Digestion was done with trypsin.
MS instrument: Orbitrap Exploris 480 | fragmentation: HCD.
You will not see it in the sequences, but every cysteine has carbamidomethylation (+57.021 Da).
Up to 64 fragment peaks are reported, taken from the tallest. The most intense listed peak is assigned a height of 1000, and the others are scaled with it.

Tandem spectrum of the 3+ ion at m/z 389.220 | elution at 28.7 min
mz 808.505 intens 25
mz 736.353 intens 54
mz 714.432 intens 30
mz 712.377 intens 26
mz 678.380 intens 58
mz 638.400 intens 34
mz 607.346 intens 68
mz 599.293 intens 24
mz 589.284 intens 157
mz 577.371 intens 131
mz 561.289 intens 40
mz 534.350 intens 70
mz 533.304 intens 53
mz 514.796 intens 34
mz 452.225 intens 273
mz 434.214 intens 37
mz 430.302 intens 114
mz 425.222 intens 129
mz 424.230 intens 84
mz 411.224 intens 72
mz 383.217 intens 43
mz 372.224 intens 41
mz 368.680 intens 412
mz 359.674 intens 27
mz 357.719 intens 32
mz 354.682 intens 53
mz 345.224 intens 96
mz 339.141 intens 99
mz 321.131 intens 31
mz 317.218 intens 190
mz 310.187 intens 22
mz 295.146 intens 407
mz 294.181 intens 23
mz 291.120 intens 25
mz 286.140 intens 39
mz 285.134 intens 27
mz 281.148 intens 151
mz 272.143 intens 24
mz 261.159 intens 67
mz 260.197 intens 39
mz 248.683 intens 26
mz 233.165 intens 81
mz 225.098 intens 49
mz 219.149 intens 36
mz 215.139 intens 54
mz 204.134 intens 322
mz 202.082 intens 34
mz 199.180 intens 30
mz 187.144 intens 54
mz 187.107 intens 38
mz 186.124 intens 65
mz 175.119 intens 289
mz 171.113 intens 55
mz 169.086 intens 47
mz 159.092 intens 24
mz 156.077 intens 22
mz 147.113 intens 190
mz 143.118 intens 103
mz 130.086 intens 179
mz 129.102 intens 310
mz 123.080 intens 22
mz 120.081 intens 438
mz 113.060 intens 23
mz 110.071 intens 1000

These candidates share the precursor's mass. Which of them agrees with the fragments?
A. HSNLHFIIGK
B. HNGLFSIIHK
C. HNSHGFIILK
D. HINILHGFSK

A, i.e. HSNLHFIIGK. Number of matched b and y ions: 16 for A, 2 for B, 6 for C and 2 for D.

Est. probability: 99%
Peaks accounted for: 147.113 y1; 204.134 y2; 317.218 y3; 430.302 y4; 577.371 y5; 714.432 y6; 357.719 y6(2+); 514.796 y9(2+); 225.098 b2; 339.141 b3; 452.225 b4; 589.284 b5; 295.146 b5(2+); 736.353 b6; 368.680 b6(2+); 425.222 b7(2+); 129.102 y1-18; 130.086 y1-17; 186.124 y2-18; 187.107 y2-17; 321.131 b3-18; 434.214 b4-18; 286.140 b5-18(2+); 359.674 b6-18(2+); 424.230 a4; 561.289 a5; 383.217 precursor-18(3+); 143.118 internal IG-28; 171.113 internal IG; 202.082 internal SN; 233.165 internal FI-28; 261.159 internal FI; 285.134 internal HF; 110.071 Imm-H; 120.081 Imm-F